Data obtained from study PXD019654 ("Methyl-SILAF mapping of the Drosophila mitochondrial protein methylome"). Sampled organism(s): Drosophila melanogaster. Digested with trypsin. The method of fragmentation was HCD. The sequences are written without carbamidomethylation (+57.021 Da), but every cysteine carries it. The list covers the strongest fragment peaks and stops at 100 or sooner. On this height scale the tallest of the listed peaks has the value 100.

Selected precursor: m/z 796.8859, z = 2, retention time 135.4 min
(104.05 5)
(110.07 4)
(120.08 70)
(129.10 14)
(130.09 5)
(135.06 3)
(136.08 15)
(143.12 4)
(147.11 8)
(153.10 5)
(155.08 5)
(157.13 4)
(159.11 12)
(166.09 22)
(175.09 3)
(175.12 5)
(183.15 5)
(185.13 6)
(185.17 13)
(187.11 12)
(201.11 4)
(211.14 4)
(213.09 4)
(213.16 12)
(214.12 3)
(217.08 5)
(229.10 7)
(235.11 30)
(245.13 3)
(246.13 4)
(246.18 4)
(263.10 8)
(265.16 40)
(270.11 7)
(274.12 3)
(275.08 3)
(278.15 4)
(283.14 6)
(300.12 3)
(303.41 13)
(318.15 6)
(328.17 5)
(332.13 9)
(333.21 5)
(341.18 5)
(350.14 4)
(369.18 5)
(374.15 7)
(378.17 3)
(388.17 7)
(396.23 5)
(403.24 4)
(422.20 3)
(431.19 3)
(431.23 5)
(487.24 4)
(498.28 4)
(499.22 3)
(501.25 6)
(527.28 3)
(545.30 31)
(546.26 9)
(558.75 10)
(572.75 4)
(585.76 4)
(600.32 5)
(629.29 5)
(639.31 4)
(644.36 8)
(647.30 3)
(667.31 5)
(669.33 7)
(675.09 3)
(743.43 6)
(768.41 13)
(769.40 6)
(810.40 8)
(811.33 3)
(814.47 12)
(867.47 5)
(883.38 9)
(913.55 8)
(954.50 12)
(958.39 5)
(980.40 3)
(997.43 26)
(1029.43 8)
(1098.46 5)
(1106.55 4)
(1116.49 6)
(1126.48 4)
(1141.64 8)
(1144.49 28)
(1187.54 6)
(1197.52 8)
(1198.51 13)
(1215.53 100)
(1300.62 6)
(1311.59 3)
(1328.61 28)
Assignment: SVLDDHTDNFAIVF
Probability correct: 99%
Also possible: none
Error: +3.4 ppm
Matched intensity: 49%
Bond coverage: 8 of 13
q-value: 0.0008
Organism: Drosophila melanogaster
Neutral mass: 1591.757 Da
Peptide ends: one end was not made by the enzyme
Peak assignments:
y1 +F	166.09
y2 +V	265.16
b2 +SV	187.11
b6	667.31
b8 +TD	883.38
b9 +N	997.43
b9++	499.22
b10 +F	1144.49
b10++	572.75
b11 +A	1215.53
b12 +I	1328.61
b9-NH3	980.40
b10-H2O	1126.48
b11-H2O	1197.52
b11-NH3	1198.51
b12-NH3	1311.59
a2	159.11
a6	639.31
a10	1116.49
a11	1187.54
a12	1300.62
AI-CO internal	157.13
AI internal	185.13
VL-CO internal	185.17
VL internal	213.16
TD internal	217.08
H immonium	110.07
F immonium	120.08